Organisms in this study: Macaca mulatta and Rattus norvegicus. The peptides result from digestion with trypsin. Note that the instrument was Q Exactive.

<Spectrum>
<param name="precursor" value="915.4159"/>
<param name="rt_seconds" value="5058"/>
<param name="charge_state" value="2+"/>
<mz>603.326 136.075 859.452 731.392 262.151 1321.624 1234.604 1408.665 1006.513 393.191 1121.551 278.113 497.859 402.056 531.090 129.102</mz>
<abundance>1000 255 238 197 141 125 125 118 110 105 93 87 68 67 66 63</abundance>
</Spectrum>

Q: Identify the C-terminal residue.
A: R (arginine).

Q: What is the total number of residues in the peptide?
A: The peptide has 16 residues.

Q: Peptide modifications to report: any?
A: None to report.

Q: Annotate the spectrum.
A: [(262.151, "y2"), (393.191, "y3"), (603.326, "y5"), (731.392, "y6"), (859.452, "y7"), (1006.513, "y8"), (1234.604, "y10"), (1321.624, "y11"), (1408.665, "y12"), (278.113, "int YN"), (136.075, "Y immonium")]

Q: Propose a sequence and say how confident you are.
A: GSYNSSNNFQQPLMSR, near certain

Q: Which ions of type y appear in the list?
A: y2, y3, y5, y6, y7, y8, y10, y11 and y12.